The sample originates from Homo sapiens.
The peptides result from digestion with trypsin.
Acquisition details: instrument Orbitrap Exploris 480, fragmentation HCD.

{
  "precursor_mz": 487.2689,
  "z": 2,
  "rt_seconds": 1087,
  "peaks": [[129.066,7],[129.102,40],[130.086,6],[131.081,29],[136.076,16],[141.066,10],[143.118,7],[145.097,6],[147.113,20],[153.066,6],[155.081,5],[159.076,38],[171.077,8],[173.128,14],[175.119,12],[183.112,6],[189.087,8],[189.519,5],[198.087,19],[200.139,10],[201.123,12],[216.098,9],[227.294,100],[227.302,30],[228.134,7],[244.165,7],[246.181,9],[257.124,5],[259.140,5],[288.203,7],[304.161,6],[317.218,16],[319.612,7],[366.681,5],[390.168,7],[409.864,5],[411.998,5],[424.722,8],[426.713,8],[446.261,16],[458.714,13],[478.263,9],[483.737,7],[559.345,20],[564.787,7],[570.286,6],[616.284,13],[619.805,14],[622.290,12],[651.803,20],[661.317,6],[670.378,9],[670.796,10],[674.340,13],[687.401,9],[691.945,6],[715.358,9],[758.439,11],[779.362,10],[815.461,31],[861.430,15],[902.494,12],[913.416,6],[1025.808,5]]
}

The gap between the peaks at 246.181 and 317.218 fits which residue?
The two peaks differ by 71.037; this matches alanine (A), residue mass 71.037.

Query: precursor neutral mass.
M = (m/z − 1.00728) × 2 = 972.523 Da.

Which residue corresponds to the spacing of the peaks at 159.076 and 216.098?
Delta = 57.022; match: glycine (G) (residue mass 57.021).

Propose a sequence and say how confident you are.
ASGAQLEAKV (near certain, 99%)

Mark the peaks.
131.081 (a2); 141.066 (b2-H2O); 159.076 (b2); 198.087 (b3-H2O); 216.098 (b3); 246.181 (y2); 257.124 (int GAQ); 317.218 (y3); 446.261 (y4); 478.263 (parent-H2O++); 559.345 (y5); 670.378 (y6-NH3); 687.401 (y6); 758.439 (y7); 815.461 (y8); 902.494 (y9)

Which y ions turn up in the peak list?
y2, y3, y4, y5, y6, y7, y8 and y9.

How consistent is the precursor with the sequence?
Using the theoretical m/z of 487.2693, one obtains an error of -0.8 ppm.

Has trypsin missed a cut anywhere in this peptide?
After K9; 1 in total.